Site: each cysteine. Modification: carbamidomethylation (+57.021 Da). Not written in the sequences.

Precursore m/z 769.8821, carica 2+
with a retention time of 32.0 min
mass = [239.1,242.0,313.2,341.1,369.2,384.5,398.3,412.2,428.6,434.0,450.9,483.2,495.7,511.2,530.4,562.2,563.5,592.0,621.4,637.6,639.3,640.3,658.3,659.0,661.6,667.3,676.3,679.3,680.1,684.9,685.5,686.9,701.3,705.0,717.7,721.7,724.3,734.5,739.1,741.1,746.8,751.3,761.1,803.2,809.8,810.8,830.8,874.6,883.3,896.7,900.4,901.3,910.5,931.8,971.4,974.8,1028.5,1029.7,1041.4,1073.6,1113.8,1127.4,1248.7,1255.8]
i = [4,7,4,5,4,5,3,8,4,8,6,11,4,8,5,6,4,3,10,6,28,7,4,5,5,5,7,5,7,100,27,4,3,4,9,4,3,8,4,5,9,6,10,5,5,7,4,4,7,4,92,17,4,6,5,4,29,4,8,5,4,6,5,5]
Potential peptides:
1. GIP(ox)GAVGAP(ox)GPAGASGDR, 0.55
2. GIP(ox)GAVGAPGP(ox)AGASGDR, 0.20
Labelled peaks, assuming the first: a4 = 313.2 | b4 = 341.1 | b5 = 412.2 | a6 = 483.2 | b6 = 511.2 | y6 = 562.2 | b8-18 = 621.4 | b8 = 639.3 | b8 isotope = 640.3 | y16^2 = 684.9 | a9 = 724.3 | precursor-18^2 = 761.1 | y10-17 = 883.3 | y10 = 900.4 | y10 isotope = 901.3 | y11 = 971.4 | y12 = 1028.5 | y12 isotope = 1029.7 | y13 = 1127.4

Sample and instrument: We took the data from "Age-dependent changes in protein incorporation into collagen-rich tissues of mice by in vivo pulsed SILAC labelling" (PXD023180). Sample organism: Mus musculus. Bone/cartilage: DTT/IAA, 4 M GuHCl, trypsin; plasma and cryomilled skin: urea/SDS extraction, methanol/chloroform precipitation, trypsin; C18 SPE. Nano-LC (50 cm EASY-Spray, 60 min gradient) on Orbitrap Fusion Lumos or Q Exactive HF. Conditions of this sample: treatment: pulsed SILAC heavy lysine diet. Digested with trypsin. Precursor fragmentation: CID. Fragment masses are of low resolution, good to about 0.5 m/z.